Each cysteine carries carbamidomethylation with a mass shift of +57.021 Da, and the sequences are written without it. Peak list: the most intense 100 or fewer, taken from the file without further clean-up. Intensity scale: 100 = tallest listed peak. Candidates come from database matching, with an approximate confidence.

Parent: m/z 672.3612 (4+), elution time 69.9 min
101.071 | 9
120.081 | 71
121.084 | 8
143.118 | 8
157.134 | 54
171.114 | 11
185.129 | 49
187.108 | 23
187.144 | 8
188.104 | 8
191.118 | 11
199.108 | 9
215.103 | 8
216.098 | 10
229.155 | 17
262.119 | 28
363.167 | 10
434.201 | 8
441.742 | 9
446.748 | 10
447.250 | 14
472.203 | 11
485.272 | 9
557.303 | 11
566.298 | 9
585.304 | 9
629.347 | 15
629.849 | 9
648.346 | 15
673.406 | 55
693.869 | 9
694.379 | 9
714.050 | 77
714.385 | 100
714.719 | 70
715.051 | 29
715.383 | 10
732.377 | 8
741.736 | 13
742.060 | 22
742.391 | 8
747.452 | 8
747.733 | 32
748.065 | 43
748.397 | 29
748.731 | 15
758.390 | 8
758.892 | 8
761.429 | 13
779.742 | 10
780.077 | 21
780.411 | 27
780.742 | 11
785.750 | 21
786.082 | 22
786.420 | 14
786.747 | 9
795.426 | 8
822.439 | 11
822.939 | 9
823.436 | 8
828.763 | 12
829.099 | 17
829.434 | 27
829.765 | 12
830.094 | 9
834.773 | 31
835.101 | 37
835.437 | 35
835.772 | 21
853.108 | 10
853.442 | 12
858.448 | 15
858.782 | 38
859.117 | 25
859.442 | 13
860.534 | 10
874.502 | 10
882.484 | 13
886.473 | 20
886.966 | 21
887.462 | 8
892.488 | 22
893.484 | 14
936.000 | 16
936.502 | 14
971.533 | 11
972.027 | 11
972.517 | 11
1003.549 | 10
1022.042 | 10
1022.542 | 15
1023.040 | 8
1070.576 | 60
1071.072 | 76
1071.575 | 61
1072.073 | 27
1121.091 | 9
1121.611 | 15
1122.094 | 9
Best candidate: IAFNTPTAVQKEEARQDVEALLSR
Confidence in the match: very strong
Modified residues: none | Molecular formula: C116H192N34O39 | Error: +2.6 ppm | Protein match: Integral membrane protein 2A (ITM2A, O43736) | Residues: 4-27 | Taxon: Homo sapiens | Precursor neutral mass: 2685.416 Da | Order not fixed by the main ion series: A14-R24
Marked peaks:
629.347: y11^2
693.869: y12^2
758.390: y13^2
822.439: y14^2
886.473: y15^2
936.000: y16^2
971.533: y17^2
1022.042: y18^2
1070.576: y19^2
714.050: y19^3
1121.091: y20^2
747.733: y20^3
785.750: y21^3
834.773: y22^3
858.448: y23^3
185.129: b2
157.134: a2
143.118: AV-CO internal
171.114: AV internal
187.108: DV-CO internal
188.104: NT-CO internal
199.108: TP internal
215.103: DV internal
216.098: NT internal
262.119: FN internal
363.167: FNT internal
434.201: AFNT internal
472.203: QDVE internal
485.272: VQKE internal
101.071: immonium Q
120.081: immonium F
121.084: immonium F iso1
629.849: y11^2 iso1
714.385: y19^3 iso1
714.719: y19^3 iso2
715.051: y19^3 iso3
748.065: y20^3 iso1
748.397: y20^3 iso2
748.731: y20^3 iso3
758.892: y13^2 iso1
786.082: y21^3 iso1
786.420: y21^3 iso2
822.939: y14^2 iso1
823.436: y14^2 iso2
835.101: y22^3 iso1
835.437: y22^3 iso2
835.772: y22^3 iso3
858.782: y23^3 iso1
859.117: y23^3 iso2
936.502: y16^2 iso1
972.027: y17^2 iso1
1022.542: y18^2 iso1
1023.040: y18^2 iso2
1071.072: y19^2 iso1
1071.575: y19^2 iso2
1072.073: y19^2 iso3

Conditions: Organism of origin: Homo sapiens. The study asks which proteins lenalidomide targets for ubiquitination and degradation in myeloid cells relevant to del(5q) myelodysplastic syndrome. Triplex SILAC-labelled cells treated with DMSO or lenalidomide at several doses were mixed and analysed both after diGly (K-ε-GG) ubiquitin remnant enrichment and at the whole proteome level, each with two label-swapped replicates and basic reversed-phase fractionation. The sample: extract: whole proteome; method: triplex SILAC (light/medium/heavy), basic reversed-phase fractionation, Q Exactive; silac mix: light DMSO, medium lenalidomide 1 uM, heavy lenalidomide 10 uM; fraction: 10. The sample was digested using trypsin. The method of fragmentation was HCD.